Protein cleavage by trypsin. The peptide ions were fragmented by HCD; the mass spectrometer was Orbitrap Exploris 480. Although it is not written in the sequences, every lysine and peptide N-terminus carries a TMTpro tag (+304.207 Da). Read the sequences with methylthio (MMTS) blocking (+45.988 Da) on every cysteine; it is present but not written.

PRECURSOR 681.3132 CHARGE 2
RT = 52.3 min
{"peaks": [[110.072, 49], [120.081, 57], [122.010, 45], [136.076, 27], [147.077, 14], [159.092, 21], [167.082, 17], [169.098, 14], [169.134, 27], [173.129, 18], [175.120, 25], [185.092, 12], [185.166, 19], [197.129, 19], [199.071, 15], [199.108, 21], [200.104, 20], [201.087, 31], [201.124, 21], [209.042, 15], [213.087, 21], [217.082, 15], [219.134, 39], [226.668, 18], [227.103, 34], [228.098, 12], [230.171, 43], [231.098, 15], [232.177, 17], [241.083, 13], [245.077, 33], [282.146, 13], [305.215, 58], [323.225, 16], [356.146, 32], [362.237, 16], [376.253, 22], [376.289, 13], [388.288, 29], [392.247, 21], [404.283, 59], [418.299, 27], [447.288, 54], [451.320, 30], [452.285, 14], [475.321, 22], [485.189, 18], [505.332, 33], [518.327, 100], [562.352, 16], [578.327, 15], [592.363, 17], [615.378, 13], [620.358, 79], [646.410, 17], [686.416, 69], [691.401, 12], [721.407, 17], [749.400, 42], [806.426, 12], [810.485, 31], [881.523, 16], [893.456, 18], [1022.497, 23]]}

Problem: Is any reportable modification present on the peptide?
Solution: No, none to report.

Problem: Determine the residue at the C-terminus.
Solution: That is leucine or isoleucine (L/I).

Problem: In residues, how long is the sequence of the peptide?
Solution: It has 10 residues.

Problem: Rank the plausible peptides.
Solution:
  VTDETSGCSL (prob. 0.98)

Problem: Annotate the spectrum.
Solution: 620.358 [b3], 404.283 [b1], 305.215 [cleaved tag], 749.400 [b4], 219.134 [y2], 505.332 [b2], 201.124 [y2-H2O], 592.363 [a3], 721.407 [a4], 376.289 [a1]

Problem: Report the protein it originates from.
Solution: Pre-mRNA-processing factor 19 (PRPF19, Q9UMS4), residues 344 to 353.

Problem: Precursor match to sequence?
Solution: The theoretical m/z is 681.3160, which gives an error of -4.2 ppm.

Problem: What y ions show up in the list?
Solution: y2.

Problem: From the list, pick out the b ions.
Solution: b1, b2, b3 and b4.